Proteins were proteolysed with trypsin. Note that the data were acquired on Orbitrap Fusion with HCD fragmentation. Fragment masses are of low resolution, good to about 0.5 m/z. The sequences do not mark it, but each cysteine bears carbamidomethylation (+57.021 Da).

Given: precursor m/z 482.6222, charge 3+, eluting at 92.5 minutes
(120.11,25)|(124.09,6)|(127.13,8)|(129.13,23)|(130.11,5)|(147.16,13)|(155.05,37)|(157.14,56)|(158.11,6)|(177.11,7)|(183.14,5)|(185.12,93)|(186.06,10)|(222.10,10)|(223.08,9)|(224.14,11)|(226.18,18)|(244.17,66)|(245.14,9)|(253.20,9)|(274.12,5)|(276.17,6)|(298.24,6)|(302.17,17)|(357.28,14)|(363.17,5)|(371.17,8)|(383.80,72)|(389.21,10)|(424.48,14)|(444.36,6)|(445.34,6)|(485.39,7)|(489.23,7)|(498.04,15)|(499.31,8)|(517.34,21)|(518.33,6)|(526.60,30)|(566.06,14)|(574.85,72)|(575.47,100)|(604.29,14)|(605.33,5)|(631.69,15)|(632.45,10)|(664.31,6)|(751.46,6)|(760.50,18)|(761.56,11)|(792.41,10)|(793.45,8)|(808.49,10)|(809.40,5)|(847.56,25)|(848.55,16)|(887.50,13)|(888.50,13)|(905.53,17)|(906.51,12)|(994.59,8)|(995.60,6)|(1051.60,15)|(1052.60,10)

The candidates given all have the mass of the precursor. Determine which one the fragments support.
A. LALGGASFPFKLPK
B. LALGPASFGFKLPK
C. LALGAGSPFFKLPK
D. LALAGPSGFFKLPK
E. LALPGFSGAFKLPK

E - LALPGFSGAFKLPK. b and y ions matched in the spectrum: 10 for A, 11 for B, 9 for C, 9 for D and 16 for E.

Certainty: 99%
Assignments: 147.16 = y1 +K, 244.17 = y2 +P, 357.28 = y3 +L, 485.39 = y4 +K, 632.45 = y5 +F, 760.50 = y7 +GA, 847.56 = y8 +S, 424.48 = y8^2, 994.59 = y9 +F, 498.04 = y9^2, 1051.60 = y10 +G, 526.60 = y10^2, 574.85 = y11^2 +P, 383.80 = y11^3, 631.69 = y12^2 +L, 185.12 = b2 +LA, 298.24 = b3 +L, 129.13 = y1-H2O, 226.18 = y2-H2O, 517.34 = y10-H2O^2, 566.06 = y11-H2O^2, 363.17 = b8-H2O^2, 157.14 = a2, 120.11 = immonium F, 761.56 = y7+i, 848.55 = y8+i, 995.60 = y9+i, 1052.60 = y10+i